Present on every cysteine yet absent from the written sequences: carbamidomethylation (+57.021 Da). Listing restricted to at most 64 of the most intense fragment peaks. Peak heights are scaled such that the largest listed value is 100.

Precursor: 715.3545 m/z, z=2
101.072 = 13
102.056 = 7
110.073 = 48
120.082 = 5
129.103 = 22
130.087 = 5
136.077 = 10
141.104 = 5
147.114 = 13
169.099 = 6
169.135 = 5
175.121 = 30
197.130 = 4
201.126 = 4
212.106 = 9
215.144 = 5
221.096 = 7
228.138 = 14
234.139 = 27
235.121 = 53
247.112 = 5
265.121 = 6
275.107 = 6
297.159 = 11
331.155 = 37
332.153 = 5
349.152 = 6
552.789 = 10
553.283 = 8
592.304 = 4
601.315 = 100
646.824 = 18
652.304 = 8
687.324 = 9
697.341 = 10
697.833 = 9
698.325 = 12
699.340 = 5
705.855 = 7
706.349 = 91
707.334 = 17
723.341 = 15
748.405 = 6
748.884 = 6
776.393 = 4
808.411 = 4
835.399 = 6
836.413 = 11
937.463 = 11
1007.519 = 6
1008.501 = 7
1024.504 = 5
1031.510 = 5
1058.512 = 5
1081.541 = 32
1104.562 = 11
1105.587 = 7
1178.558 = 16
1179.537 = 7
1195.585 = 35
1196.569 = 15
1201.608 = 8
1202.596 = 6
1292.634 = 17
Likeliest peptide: HPNGSTLASAGFDR [confident]
Modified residues: none | Molecular formula: C60H92N20O21 | Error: +13.9 ppm | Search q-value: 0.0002 | From protein: U5 small nuclear ribonucleoprotein 40 kDa protein (SNRNP40, Q96DI7) | Taxon: Homo sapiens | Residues the ladder does not order: S9-D13
Peaks accounted for: {"precursor-H2O++": 706.349, "b2": 235.121, "immonium H": 110.073, "b3-H2O": 331.155, "y12": 1195.585, "y11": 1081.541, "y1": 175.121, "y13++": 646.824, "b7": 707.334, "y13": 1292.634, "y12-NH3": 1178.558, "y7": 723.341, "y9": 937.463, "y8": 836.413, "internal-PN": 212.106, "y6": 652.304, "y10": 1024.504, "immonium F": 120.082}

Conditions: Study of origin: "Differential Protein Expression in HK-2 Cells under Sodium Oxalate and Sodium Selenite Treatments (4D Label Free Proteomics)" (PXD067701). Biological source: Homo sapiens. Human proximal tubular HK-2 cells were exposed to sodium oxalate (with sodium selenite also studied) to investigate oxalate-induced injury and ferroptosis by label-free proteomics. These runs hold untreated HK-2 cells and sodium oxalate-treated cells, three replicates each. The sample: strain: HK-2; material: cells. The proteins had been digested by trypsin. Spectra were recorded on Q Exactive using HCD fragmentation.